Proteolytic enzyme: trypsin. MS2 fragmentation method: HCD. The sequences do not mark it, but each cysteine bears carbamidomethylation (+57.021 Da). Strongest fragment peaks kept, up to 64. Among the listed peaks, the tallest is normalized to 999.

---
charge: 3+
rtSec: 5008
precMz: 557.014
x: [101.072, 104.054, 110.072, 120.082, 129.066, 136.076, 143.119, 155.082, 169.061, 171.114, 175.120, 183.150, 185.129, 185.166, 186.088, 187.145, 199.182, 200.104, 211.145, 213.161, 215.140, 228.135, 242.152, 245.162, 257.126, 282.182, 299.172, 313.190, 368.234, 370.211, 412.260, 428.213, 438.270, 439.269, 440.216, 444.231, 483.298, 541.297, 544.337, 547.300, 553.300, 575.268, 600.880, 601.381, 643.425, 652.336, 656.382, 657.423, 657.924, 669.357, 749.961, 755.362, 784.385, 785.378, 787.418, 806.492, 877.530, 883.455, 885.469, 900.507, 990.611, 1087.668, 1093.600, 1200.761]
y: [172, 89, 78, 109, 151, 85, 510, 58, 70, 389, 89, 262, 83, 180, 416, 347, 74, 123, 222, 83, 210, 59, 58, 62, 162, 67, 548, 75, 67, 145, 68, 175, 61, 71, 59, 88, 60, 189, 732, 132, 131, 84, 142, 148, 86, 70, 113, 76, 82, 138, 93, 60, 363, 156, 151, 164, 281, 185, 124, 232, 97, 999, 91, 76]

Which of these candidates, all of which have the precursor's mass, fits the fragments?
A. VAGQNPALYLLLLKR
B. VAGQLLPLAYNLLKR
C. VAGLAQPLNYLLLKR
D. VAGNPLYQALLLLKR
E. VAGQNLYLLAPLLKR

It's B: VAGQLLPLAYNLLKR.

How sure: 99%
Interpreted peaks: y1 (175.120), y5 (643.425), y6 (806.492), y7 (877.530), y7++ (439.269), y8 (990.611), y9 (1087.668), y9++ (544.337), y10 (1200.761), y10++ (600.880), y11++ (657.423), y13++ (749.961), b2 (171.114), b3 (228.135), a2 (143.119), int AGQ (257.126), int PLA (282.182), int GQL (299.172), int AGQL (370.211), int GQLL (412.260), imm Q (101.072), imm Y (136.076), y10++ isotope (601.381), y11++ isotope (657.924)